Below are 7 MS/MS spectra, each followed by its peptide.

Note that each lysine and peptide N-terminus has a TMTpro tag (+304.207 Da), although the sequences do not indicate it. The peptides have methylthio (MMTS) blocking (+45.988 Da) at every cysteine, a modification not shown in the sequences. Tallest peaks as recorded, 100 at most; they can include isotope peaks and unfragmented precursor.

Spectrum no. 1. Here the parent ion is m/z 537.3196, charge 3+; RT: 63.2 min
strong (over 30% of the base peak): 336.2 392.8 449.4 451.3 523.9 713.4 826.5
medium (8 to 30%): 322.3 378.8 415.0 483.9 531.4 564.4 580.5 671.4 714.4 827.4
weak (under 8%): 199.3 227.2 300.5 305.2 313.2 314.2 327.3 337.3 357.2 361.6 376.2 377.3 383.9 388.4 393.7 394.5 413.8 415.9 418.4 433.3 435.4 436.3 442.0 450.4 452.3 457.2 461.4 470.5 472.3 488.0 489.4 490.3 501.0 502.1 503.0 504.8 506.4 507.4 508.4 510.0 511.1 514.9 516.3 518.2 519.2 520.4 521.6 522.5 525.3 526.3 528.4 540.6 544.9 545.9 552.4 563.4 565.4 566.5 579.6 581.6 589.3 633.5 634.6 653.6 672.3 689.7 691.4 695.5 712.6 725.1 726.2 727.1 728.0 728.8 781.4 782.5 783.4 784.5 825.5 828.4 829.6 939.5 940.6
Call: AGTHILCIK [99%]
Mass error: +1.8 ppm; Matched intensity: 80%; Residues whose order the peaks leave open: A1-H4
Peaks accounted for: 327.3 = b4-H2O^2 | 336.2 = b4^2 | 392.8 = b5^2 | 449.4 = b6^2 | 451.3 = y1 | 452.3 = y1 M+1 | 470.5 = y5^2 | 516.3 = b3-H2O | 523.9 = b7^2 | 531.4 = parent-H2O^3 | 564.4 = y2 | 565.4 = y2 M+1 | 580.5 = b8^2 or y7-H2O^2 | 671.4 = b4 | 672.3 = b4 M+1 | 713.4 = y3 | 714.4 = y3 M+1 | 826.5 = y4 | 827.4 = y4 M+1 | 939.5 = y5 | 940.6 = y5 M+1

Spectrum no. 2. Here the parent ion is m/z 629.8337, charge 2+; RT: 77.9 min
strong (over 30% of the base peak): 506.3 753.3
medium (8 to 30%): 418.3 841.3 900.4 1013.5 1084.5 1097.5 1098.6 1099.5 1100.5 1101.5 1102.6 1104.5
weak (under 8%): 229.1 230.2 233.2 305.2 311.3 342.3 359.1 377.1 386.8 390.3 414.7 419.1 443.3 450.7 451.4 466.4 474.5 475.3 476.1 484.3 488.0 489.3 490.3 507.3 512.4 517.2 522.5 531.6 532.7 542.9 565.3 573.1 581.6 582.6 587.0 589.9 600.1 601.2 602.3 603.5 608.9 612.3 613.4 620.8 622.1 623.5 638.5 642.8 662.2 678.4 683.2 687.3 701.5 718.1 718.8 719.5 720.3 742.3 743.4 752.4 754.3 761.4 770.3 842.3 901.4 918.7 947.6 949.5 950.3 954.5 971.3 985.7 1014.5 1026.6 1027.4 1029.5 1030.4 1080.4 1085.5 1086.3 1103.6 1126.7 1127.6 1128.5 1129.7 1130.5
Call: LACDFLAR [99%]
Mass error: -0.5 ppm; Matched intensity: 53%; Residues whose order the peaks leave open: C3-D4
Peaks accounted for: 390.3 = a1 | 418.3 = b1 | 506.3 = y4 | 507.3 = y4 M+1 | 620.8 = parent-H2O^2 | 753.3 = b4 | 754.3 = b4 M+1 | 770.3 = y6 | 841.3 = y7 | 842.3 = y7 M+1 | 900.4 = b5 | 901.4 = b5 M+1 | 1013.5 = b6 | 1014.5 = b6 M+1 | 1084.5 = b7 | 1085.5 = b7 M+1

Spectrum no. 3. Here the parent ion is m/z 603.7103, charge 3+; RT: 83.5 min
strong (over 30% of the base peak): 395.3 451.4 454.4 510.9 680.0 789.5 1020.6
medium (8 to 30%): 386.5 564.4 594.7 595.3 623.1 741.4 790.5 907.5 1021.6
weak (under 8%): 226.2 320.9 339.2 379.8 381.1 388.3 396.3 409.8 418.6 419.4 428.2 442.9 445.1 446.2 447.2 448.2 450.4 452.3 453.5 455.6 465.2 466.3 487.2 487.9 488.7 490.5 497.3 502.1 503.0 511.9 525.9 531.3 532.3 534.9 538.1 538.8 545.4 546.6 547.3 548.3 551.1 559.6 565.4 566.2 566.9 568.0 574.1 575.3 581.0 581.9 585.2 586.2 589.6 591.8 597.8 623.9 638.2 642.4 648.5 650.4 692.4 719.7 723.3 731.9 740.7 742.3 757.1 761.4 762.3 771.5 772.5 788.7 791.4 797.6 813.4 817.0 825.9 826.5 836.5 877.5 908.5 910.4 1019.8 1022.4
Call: MTISVALPQLK [99%]
Mass error: -0.0 ppm; Matched intensity: 69%; Residues whose order the peaks leave open: M1-V5
Peaks accounted for: 226.2 = y1^2 | 395.3 = y4^2 | 451.4 = y1 | 452.3 = y1 M+1 | 454.4 = b6^2 | 487.2 = y6^2 | 510.9 = b7^2 | 564.4 = y2 | 565.4 = y2 M+1 | 623.1 = b9^2 | 680.0 = b10^2 | 692.4 = y3 | 771.5 = y4-H2O | 772.5 = y4-H2O M+1 | 789.5 = y4 | 790.5 = y4 M+1 | 836.5 = b5 | 907.5 = b6 | 908.5 = b6 M+1 | 1020.6 = b7 | 1021.6 = b7 M+1

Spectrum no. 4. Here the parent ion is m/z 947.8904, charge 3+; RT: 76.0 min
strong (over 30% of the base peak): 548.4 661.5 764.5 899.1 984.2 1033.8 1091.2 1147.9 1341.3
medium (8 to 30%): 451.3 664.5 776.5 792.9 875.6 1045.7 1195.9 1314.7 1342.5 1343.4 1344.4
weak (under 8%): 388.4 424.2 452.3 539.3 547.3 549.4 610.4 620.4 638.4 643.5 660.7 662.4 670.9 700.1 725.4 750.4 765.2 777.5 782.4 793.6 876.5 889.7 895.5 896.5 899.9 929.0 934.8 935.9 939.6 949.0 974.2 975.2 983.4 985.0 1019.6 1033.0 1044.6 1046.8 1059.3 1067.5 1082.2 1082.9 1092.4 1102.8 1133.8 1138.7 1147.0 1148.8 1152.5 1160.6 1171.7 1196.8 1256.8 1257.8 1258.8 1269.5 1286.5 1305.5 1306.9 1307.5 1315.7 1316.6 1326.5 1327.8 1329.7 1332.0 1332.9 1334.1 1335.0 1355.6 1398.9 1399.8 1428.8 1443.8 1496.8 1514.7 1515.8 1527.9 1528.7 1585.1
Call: FSVSGLKAEGPDVAVDLPK [99%]
Mass error: +0.9 ppm; Matched intensity: 72%; Residues whose order the peaks leave open: P11-D12, V13-A14
Peaks accounted for: 451.3 = y1 | 539.3 = b2 | 548.4 = y2 | 549.4 = y2 M+1 | 638.4 = b3 | 661.5 = y3 | 662.4 = y3 M+1 | 664.5 = b7^2 | 725.4 = b4 | 764.5 = b9^2 or b5-H2O | 776.5 = y4 | 777.5 = y4 M+1 | 782.4 = b5 | 792.9 = b10^2 | 875.6 = y5 | 876.5 = y5 M+1 | 895.5 = b6 | 896.5 = b6 M+1 | 899.1 = b12^2 | 939.6 = b13-H2O^2 | 974.2 = y13^2 | 984.2 = b14^2 | 1033.8 = b15^2 | 1045.7 = y7 | 1046.8 = y7 M+1 | 1059.3 = y15^2 | 1082.2 = b16-H2O^2 | 1091.2 = b16^2 | 1102.8 = y16^2 | 1138.7 = b17-H2O^2 | 1147.9 = b17^2 | 1195.9 = y18^2 | 1257.8 = y9 | 1258.8 = y9 M+1 | 1314.7 = y10 | 1315.7 = y10 M+1 | 1327.8 = b7 | 1398.9 = b8 | 1399.8 = b8 M+1 | 1443.8 = y11 | 1527.9 = b9 | 1528.7 = b9 M+1

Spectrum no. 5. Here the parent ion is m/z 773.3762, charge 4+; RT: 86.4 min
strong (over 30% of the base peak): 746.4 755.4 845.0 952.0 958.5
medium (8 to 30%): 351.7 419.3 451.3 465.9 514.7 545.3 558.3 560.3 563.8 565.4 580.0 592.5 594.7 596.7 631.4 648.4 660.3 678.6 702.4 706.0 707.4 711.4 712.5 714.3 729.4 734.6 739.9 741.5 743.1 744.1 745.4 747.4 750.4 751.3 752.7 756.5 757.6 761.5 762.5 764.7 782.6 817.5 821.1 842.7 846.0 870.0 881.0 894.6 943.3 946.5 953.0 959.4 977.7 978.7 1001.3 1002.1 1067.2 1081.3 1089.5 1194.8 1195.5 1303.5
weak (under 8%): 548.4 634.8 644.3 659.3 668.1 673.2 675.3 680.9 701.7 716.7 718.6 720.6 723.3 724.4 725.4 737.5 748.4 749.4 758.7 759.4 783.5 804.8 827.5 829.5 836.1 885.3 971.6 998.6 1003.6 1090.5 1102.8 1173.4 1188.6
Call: NPDDPDMVDVFMDHLDIDHNK [99%]
Mass error: +1.2 ppm; Matched intensity: 41%; Residues whose order the peaks leave open: P2-D3, P5-D6, F11-D13, L15-D16
Peaks accounted for: 351.7 = y3^2 | 419.3 = b1 | 451.3 = y1 | 465.9 = y5^2 | 548.4 = y2-NH3 | 565.4 = y2 | 580.0 = y7^2 | 631.4 = b3 | 648.4 = y8^2 | 702.4 = y3 | 729.4 = b4-NH3 | 746.4 = b4 | 747.4 = b4 M+1 | 817.5 = y4 | 845.0 = y11^2 | 894.6 = y12^2 | 952.0 = y13^2 | 958.5 = b6 | 959.4 = b6 M+1 | 1067.2 = y15^2 | 1081.3 = b16^2 | 1089.5 = b7 | 1090.5 = b7 M+1 | 1188.6 = b8 | 1303.5 = b9

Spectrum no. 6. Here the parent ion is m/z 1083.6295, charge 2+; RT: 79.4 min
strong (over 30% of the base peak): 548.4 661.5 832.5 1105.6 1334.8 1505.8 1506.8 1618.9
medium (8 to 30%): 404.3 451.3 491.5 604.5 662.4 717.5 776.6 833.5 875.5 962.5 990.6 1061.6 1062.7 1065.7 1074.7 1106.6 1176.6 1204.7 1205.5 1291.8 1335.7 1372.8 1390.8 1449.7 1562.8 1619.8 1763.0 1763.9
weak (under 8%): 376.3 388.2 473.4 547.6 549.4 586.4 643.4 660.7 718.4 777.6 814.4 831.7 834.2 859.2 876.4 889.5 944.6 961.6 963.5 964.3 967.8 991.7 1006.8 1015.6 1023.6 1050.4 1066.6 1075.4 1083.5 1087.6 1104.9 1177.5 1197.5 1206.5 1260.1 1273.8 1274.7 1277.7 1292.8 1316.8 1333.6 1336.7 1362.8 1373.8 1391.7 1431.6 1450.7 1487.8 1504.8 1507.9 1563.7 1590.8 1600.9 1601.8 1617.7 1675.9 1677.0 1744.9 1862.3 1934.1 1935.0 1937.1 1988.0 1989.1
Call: VSLLDGTDVSVDLPK [99%]
Mass error: +0.2 ppm; Matched intensity: 92%; Residues whose order the peaks leave open: none
Peaks accounted for: 376.3 = a1 | 404.3 = b1 | 451.3 = y1 | 491.5 = b2 | 548.4 = y2 | 549.4 = y2 M+1 | 586.4 = b3-H2O | 604.5 = b3 | 643.4 = y3-H2O | 661.5 = y3 | 662.4 = y3 M+1 | 717.5 = b4 | 718.4 = b4 M+1 | 776.6 = y4 | 777.6 = y4 M+1 | 814.4 = b5-H2O | 832.5 = b5 | 833.5 = b5 M+1 | 875.5 = y5 | 876.4 = y5 M+1 | 889.5 = b6 | 944.6 = y6-H2O | 962.5 = y6 | 963.5 = y6 M+1 | 990.6 = b7 | 991.7 = b7 M+1 | 1061.6 = y7 | 1062.7 = y7 M+1 | 1074.7 = parent-H2O^2 | 1087.6 = b8-H2O | 1105.6 = b8 | 1106.6 = b8 M+1 | 1176.6 = y8 | 1177.5 = y8 M+1 | 1204.7 = b9 | 1205.5 = b9 M+1 | 1273.8 = b10-H2O | 1277.7 = y9 | 1291.8 = b10 | 1292.8 = b10 M+1 | 1316.8 = y10-H2O | 1334.8 = y10 | 1335.7 = y10 M+1 | 1362.8 = a11 | 1372.8 = b11-H2O | 1390.8 = b11 | 1391.7 = b11 M+1 | 1449.7 = y11 | 1450.7 = y11 M+1 | 1487.8 = b12-H2O | 1505.8 = b12 | 1506.8 = b12 M+1 | 1562.8 = y12 | 1563.7 = y12 M+1 | 1590.8 = a13 | 1600.9 = b13-H2O | 1601.8 = b13-H2O M+1 | 1618.9 = b13 | 1619.8 = b13 M+1 | 1675.9 = y13 | 1677.0 = y13 M+1 | 1744.9 = y14-H2O | 1763.0 = y14 | 1763.9 = y14 M+1

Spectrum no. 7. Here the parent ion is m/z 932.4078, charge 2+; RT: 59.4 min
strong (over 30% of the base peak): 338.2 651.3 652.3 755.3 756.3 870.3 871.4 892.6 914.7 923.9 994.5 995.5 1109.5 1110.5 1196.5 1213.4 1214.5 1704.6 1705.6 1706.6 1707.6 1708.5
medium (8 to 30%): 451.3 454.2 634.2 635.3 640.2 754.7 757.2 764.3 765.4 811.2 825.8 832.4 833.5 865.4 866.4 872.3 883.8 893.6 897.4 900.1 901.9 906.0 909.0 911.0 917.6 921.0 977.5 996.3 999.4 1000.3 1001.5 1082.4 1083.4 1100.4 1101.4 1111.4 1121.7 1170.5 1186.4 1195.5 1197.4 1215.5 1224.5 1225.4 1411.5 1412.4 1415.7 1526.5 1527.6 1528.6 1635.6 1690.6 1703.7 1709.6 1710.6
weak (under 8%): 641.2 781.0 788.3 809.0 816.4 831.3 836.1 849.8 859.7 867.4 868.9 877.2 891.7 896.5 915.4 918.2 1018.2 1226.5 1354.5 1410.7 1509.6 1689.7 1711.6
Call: CGEDDETIPSEYR [99%]
Mass error: +1.2 ppm; Matched intensity: 36%; Residues whose order the peaks leave open: G2-E3, P9-E11
Peaks accounted for: 338.2 = y2 | 454.2 = b1 | 634.2 = y5-NH3 | 640.2 = b3 | 641.2 = b3 M+1 | 651.3 = y5 | 652.3 = y5 M+1 | 755.3 = b4 | 756.3 = b4 M+1 | 764.3 = y6 | 865.4 = y7 | 870.3 = b5 | 923.9 = parent-H2O^2 | 994.5 = y8 | 999.4 = b6 | 1082.4 = b7-H2O | 1100.4 = b7 | 1109.5 = y9 | 1195.5 = b8-H2O | 1213.4 = b8 | 1224.5 = y10 | 1410.7 = y12 | 1509.6 = b11-NH3 | 1526.5 = b11 | 1689.7 = b12

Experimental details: In terms of species, the sample is from Homo sapiens. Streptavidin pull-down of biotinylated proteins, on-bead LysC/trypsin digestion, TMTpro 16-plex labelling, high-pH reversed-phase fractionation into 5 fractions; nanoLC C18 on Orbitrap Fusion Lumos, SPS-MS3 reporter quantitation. The sample: strain: neuroblastoma cell line expressing inducible ALK-BirA*; material: cells; extract: streptavidin pull-down of biotinylated proteins. Proteins were subjected to digestion with trypsin. Setup: Orbitrap Fusion Lumos, CID. Fragment masses are of low resolution, good to about 0.5 m/z.